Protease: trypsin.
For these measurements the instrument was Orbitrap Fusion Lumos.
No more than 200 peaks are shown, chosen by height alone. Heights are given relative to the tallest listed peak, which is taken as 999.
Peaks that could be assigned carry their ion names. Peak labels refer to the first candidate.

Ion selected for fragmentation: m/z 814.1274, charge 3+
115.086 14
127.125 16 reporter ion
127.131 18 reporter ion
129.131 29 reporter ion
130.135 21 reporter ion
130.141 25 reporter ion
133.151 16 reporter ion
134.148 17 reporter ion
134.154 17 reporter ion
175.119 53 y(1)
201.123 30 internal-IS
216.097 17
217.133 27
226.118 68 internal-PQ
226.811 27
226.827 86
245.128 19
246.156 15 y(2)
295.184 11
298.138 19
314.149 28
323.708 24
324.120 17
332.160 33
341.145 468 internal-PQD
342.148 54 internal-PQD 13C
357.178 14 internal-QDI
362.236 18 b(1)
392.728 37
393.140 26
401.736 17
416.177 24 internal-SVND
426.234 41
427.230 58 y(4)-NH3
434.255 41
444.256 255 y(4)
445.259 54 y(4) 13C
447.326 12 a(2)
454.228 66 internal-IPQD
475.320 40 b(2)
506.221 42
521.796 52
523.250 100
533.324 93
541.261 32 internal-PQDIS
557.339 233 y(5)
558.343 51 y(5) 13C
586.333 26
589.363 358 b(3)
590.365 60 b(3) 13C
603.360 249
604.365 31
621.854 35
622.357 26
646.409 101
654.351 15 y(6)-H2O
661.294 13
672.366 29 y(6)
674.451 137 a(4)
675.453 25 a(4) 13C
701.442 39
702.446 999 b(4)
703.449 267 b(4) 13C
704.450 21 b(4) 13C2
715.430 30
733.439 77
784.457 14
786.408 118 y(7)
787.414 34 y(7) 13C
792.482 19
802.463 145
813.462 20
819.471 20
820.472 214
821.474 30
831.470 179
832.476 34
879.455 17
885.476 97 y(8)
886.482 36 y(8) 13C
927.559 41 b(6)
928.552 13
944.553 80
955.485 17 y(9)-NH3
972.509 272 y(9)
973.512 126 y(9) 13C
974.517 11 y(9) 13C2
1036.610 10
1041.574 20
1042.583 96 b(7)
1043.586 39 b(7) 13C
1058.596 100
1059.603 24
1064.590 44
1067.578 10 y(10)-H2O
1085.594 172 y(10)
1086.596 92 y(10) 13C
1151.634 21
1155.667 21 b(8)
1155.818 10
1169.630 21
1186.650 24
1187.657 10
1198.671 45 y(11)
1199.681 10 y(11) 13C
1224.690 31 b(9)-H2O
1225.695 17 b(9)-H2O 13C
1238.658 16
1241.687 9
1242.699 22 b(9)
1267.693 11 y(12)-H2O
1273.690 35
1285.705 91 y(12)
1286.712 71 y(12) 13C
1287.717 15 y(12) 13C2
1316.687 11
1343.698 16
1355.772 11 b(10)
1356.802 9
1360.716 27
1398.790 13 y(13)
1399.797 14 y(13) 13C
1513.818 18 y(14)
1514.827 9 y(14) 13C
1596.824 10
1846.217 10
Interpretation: [TMTpro]-GLNIPQDISLISVNDIPTAR, probability 0.99
Calculated monoisotopic mass: 2439.3658 Da | Precursor error: -2.2 ppm | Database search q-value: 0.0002 | Stretches of unproven order: P5-Q6, P17-T18